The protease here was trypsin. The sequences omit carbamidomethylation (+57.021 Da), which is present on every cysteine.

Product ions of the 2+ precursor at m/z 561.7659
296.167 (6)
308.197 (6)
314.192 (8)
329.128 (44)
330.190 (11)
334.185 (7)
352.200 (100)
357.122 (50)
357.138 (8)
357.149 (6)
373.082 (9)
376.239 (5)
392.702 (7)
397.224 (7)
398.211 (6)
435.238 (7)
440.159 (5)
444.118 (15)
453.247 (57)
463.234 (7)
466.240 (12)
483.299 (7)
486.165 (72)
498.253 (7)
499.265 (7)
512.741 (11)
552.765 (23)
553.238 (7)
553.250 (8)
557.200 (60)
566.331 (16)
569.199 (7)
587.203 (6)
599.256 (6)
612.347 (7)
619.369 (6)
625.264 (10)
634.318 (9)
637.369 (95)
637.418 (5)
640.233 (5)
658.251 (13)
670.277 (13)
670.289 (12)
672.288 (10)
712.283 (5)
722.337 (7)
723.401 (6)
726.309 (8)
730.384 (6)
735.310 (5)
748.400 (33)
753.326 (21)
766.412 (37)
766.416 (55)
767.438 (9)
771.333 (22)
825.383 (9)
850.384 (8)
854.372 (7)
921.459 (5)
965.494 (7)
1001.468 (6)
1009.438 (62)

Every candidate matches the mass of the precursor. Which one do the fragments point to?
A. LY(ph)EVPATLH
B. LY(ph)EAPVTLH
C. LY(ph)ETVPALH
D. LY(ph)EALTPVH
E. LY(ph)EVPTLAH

LY(ph)EALTPVH, listed as D.

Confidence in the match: 99%
Fragment annotation: 352.200 y3, 637.369 y6, 486.165 b3, 1009.438 y8, 557.200 b4, 453.247 y4, 357.122 b2, 329.128 a2, 766.412 y7, 748.400 y7-H2O, 552.765 p-H2O(2+), 771.333 b6, 753.326 b6-H2O, 566.331 y5, 444.118 int Y(ph)EA, 670.289 b5, 373.082 int Y(ph)E, 850.384 b7-H2O, 553.250 p-NH3(2+), 435.238 y4-H2O